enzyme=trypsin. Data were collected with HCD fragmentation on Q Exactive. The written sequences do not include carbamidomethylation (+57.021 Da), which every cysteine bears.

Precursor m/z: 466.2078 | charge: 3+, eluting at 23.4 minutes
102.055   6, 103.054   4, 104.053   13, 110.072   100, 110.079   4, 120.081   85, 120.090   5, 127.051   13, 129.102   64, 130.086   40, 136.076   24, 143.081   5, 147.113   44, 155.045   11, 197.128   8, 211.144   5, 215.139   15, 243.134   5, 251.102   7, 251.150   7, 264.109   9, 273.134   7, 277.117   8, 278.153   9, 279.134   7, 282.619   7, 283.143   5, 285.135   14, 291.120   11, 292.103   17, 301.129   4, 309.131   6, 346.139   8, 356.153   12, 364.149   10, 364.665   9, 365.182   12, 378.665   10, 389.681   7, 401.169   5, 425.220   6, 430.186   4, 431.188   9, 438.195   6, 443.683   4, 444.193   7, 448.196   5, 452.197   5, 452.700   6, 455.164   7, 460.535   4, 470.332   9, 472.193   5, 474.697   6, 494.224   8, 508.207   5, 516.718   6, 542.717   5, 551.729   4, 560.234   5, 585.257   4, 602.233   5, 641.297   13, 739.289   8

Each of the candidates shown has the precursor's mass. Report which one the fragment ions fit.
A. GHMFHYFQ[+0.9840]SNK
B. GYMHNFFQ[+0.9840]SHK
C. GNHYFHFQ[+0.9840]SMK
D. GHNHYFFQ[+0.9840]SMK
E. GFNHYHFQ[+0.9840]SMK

C fits best. Matched fragment ions of the b and y series: 1 for A, 1 for B, 12 for C, 10 for D and 10 for E.

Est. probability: 0.99
Ion assignments: y1 147.113, y2 278.153, y3 365.182, y4 494.224, y5 641.297, y6^2 389.681, b3 309.131, b4 472.193, b6^2 378.665, b7^2 452.197, b8^2 516.718, b9^2 560.234, y1-H2O 129.102, y1-NH3 130.086, b2-NH3 155.045, b3-H2O 291.120, b3-NH3 292.103, b4-NH3 455.164, b5-NH3 602.233, b5-H2O^2 301.129, b6-NH3 739.289, b7-NH3^2 443.683, b8-NH3^2 508.207, b9-NH3^2 551.729, precursor-NH3^3 460.535, internal FQ[+0.9840] 277.117, internal FH 285.135, internal FQ[+0.9840]S-H2O 346.139, internal FQ[+0.9840]S 364.149, internal HYF 448.196, internal HYFH 585.257, Imm-M 104.053, Imm-H 110.072, Imm-F 120.081, Imm-Y 136.076